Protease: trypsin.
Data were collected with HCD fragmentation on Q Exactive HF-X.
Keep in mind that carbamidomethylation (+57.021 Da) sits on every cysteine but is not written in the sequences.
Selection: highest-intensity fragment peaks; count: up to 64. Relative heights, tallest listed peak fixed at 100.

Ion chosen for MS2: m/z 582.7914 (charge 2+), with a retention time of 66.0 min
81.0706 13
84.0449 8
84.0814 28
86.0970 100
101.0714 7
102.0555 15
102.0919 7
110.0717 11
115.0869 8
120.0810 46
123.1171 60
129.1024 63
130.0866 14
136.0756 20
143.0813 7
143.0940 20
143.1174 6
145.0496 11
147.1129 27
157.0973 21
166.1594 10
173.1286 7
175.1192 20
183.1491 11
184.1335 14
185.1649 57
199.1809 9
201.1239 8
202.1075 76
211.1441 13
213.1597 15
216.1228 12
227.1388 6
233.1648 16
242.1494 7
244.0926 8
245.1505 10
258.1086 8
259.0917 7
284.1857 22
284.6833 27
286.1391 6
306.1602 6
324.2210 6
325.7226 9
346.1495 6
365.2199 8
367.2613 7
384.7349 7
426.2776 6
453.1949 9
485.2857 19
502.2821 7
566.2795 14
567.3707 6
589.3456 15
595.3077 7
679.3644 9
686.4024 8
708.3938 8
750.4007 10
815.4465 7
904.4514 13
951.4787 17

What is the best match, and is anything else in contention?
GVEEALLM(ox)MR
Estimated confidence: good
Competing matches: GVEEALLMM(ox)R (speculative)
Positional isomers that this scan does not fully resolve.

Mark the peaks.
y1 = 175.1192; y2 = 306.1602; y3 = 453.1949; y4 = 566.2795; y5 = 679.3644; y6 = 750.4007; b2 = 157.0973; b3 = 286.1391; y4-CH4SO = 502.2821; y6-CH4SO = 686.4024; y7-CH4SO = 815.4465; a2 = 129.1024; E-H2O immonium = 84.0449; L/I immonium = 86.0970; E immonium = 102.0555